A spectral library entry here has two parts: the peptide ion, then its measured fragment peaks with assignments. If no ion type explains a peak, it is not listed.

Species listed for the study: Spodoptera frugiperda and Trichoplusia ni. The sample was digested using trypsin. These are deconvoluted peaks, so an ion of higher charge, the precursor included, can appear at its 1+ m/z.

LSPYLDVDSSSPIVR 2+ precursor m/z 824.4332
[136.076,7] immonium Y
[173.128,4] a(2)
[175.119,5] y(1)
[185.092,5] int SP
[201.124,5] b(2)
[233.128,33] int PY-CO
[261.123,39] int PY
[348.158,4] int SPY
[374.206,7] int PYL
[392.182,4] int YLD
[433.246,4] a(4)
[461.240,6] b(4)
[484.327,6] y(4)
[489.234,30] int PYLD
[571.356,6] y(5)
[658.394,5] y(6)
[703.335,5] int PYLDVD
[745.421,50] y(7)
[860.444,70] y(8)
[959.516,54] y(9)
[1074.548,100] y(10)
[1187.627,92] y(11)
[1350.692,25] y(12)
[1447.747,26] y(13)
Probability: 0.99

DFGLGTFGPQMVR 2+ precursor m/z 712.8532
[120.081,9] immonium F
[175.120,6] y(1)
[235.107,26] a(2)
[263.104,28] b(2)
[320.125,39] b(3)
[687.361,43] y(6)
[834.425,25] y(7)
[935.467,14] y(8)
[992.497,100] y(9)
[1162.620,15] y(11)
Probability: 0.99

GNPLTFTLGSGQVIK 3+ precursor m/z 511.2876
[120.081,5] immonium F
[127.051,14] int GS-H2O
[130.086,2] y(1)-NH3
[144.076,1] a(2)
[145.060,2] int GS
[147.112,6] y(1)
[155.046,13] b(2)-NH3
[171.112,1] int LG
[172.072,16] b(2)
[183.150,13] int PL-CO
[186.088,1] int GQ
[187.144,2] int LT-CO
[211.144,9] int PL
[215.138,2] int LT
[221.128,4] int TF-CO
[231.114,1] int TF-H2O
[249.124,4] int TF
[260.197,7] y(2)
[273.119,2] int SGQ
[285.155,2] int GQV
[294.182,10] int PLT-H2O
[312.192,11] int PLT
[316.192,1] y(6)++
[330.142,2] int GSGQ
[332.159,2] int TFT-H2O
[350.169,1] int TFT
[359.266,2] y(3)
[372.189,2] int SGQV
[459.262,4] int PLTF
[466.230,5] b(5)-NH3
[483.259,4] b(5)
[544.349,16] y(5)
[560.309,5] int PLTFT
[612.308,1] b(6)-H2O
[630.327,1] b(6)
[631.381,15] y(6)
[670.387,10] y(7)-H2O
[688.400,100] y(7)
[713.364,5] b(7)-H2O
[714.350,5] b(7)-NH3
[731.376,2] b(7)
[801.482,20] y(8)
[884.526,2] y(9)-H2O
[902.532,10] y(9)
[1049.593,7] y(10)
[1150.648,11] y(11)
Probability: 0.99

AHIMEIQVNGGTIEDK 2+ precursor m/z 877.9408
[129.102,4] y(1)-H2O
[130.086,2] y(1)-NH3
[147.113,4] y(1)
[181.109,13] a(2)
[209.104,100] b(2)
[217.136,1] int IM-CO
[223.155,5] int HI-CO
[242.152,1] int IQ
[245.133,2] int IM
[251.150,4] int HI
[261.091,1] int ME
[262.140,11] y(2)
[294.193,2] a(3)
[304.177,2] b(3)-H2O
[322.187,63] b(3)
[330.142,2] int NGGT
[373.171,16] y(3)-H2O
[391.183,6] y(3)
[425.233,1] a(4)
[453.225,10] b(4)
[504.268,5] y(4)
[554.276,3] a(5)
[582.271,30] b(5)
[605.309,4] y(5)
[662.332,8] y(6)
[695.351,13] b(6)
[719.357,18] y(7)
[816.385,4] y(8)-NH3
[823.410,11] b(7)
[833.401,32] y(8)
[922.477,8] b(8)
[932.471,18] y(9)
[1042.513,4] y(10)-H2O
[1043.504,11] y(10)-NH3
[1060.523,18] y(10)
[1173.615,13] y(11)
[1285.638,2] y(12)-NH3
[1302.655,21] y(12)
[1416.675,2] y(13)-NH3
[1433.697,44] y(13)
[1529.750,2] y(14)-NH3
[1546.776,23] y(14)
[1683.822,2] y(15)
Probability: 0.99